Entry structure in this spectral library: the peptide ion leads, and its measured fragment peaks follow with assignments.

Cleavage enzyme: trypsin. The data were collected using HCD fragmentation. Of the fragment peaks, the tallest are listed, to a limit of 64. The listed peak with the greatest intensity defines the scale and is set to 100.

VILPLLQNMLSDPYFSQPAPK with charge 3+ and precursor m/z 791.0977
101.071 [14] "immonium Q"
102.055 [8]
104.053 [26] "immonium M"
110.071 [17]
115.087 [7]
120.081 [40] "immonium F"
129.102 [16] "y1-H2O"
130.065 [7]
130.086 [6] "y1-NH3"
136.076 [34] "immonium Y"
147.113 [14] "y1"
169.097 [7] "internal PA"
175.119 [6]
183.149 [23] "internal LP-CO"
185.165 [75] "a2"
211.144 [25] "internal LP"
213.087 [9] "internal DP"
213.160 [100] "b2"
216.098 [7] "internal SQ"
226.155 [9] "y2-H2O"
227.276 [21]
233.129 [40] "internal PY-CO"
242.150 [7] "internal LQ"
243.109 [10] "internal QN"
244.166 [74] "y2"
261.123 [19] "internal PY"
324.229 [19] "internal ILP"
326.244 [14] "b3"
356.193 [7] "internal LQN"
359.175 [6] "internal NML"
376.150 [6] "internal DPY"
408.192 [7] "internal PYF"
412.255 [73] "y4"
423.296 [9] "b4"
446.288 [6]
452.286 [20] "internal PLLQ"
487.234 [7] "internal LQNM"
517.769 [23] "y9++"
522.305 [6]
523.289 [9] "y5-NH3"
536.380 [12] "b5"
549.303 [14]
565.372 [6]
566.328 [20] "internal PLLQN"
623.281 [8] "internal PYFSQ"
627.346 [28] "y6"
649.466 [8] "b6"
679.414 [7]
697.371 [16] "internal PLLQNM"
774.416 [48] "y7"
777.523 [7] "b7"
810.455 [11]
874.542 [6] "b8-NH3"
891.569 [14] "b8"
937.480 [22] "y8"
998.567 [6]
1012.514 [11]
1022.609 [9] "b9"
1034.532 [61] "y9"
1149.554 [10] "y10"
1236.589 [19] "y11"
1237.596 [27] "y11 isotope"
1349.664 [6] "y12"
1350.671 [7] "y12 isotope"
Confidence: high, 99%

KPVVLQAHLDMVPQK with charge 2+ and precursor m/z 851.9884
110.071 [10] "immonium H"
115.087 [7]
129.102 [15] "y1-H2O"
130.087 [4] "y1-NH3"
136.076 [3]
147.113 [9] "y1"
169.134 [6] "internal PV-CO"
197.129 [11] "internal PV"
198.124 [7] "internal PQ-CO"
226.119 [44] "internal PQ"
226.155 [6] "b2"
227.268 [4]
227.284 [3]
240.134 [3]
244.130 [4]
257.161 [5] "y2-H2O"
258.145 [10] "y2-NH3"
275.172 [9] "y2"
296.197 [10] "internal PVV"
307.213 [10] "b3-H2O"
325.224 [12] "b3"
337.187 [11]
354.215 [5] "y3-H2O"
355.197 [3] "y3-NH3"
372.225 [100] "y3"
424.292 [13] "b4"
471.293 [6] "y4"
487.277 [3]
537.380 [5] "b5"
542.814 [3] "b10-NH3++"
551.326 [21] "b10++"
596.287 [6]
602.335 [4] "y5"
616.845 [10] "b11++"
652.381 [3]
665.436 [5] "b6"
666.380 [5] "b12++"
667.324 [6]
717.367 [3] "y6"
736.472 [9] "b7"
787.941 [5] "y14++"
795.382 [6]
809.399 [3]
830.444 [4] "y7"
843.479 [3] "prec-NH3++"
858.519 [3]
873.530 [7] "b8"
908.468 [11]
967.505 [5] "y8"
973.547 [6]
986.617 [6] "b9"
1007.534 [6]
1038.548 [7] "y9"
1101.644 [10] "b10"
1104.591 [6]
1166.599 [4] "y10"
1203.658 [7]
1232.685 [19] "b11"
1279.683 [7] "y11"
1303.755 [8] "a12"
1313.744 [4] "b12-H2O"
1314.739 [5] "b12-H2O isotope"
1331.752 [34] "b12"
1378.745 [4] "y12"
Confidence: high, 99%

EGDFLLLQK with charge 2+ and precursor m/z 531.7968
101.071 [6] "immonium Q"
102.055 [10] "a1"
104.053 [2]
110.072 [5]
120.081 [100] "immonium F"
129.066 [2]
129.102 [10] "y1-H2O"
130.086 [10] "y1-NH3"
131.118 [2]
136.076 [5]
141.066 [6]
147.113 [19] "y1"
159.077 [4] "a2"
169.061 [12] "b2-H2O"
173.056 [1] "internal GD"
173.128 [2]
175.119 [2]
187.072 [3] "b2"
199.181 [8] "internal LL-CO"
225.123 [2]
227.176 [12] "internal LL"
227.276 [6]
233.165 [8] "internal FL-CO"
235.108 [10] "internal DF-CO"
238.082 [1]
239.151 [4]
240.134 [6]
242.150 [11] "internal LQ"
243.134 [2]
257.161 [18] "y2-H2O"
258.128 [2]
258.145 [25] "y2-NH3"
261.160 [5] "internal FL"
263.103 [2] "internal DF"
275.172 [21] "y2"
284.088 [16] "b3-H2O"
302.098 [3] "b3"
320.125 [2] "internal GDF"
340.259 [3] "internal LLL"
353.219 [6]
355.234 [4] "internal LLQ"
371.229 [1] "y3-NH3"
374.244 [4] "internal FLL"
376.188 [4] "internal DFL"
385.150 [3]
388.256 [25] "y3"
403.129 [2]
403.162 [28]
431.157 [16] "b4-H2O"
433.209 [2] "internal GDFL"
484.314 [4] "y4-NH3"
489.272 [2] "internal DFLL"
498.237 [4]
501.340 [36] "y4"
516.246 [4]
544.241 [9] "b5-H2O"
546.294 [2]
562.251 [1] "b5"
597.397 [3] "y5-NH3"
614.424 [21] "y5"
710.348 [2]
761.493 [7] "y6"
876.519 [3] "y7"
933.543 [2] "y8"
Confidence: high, 99%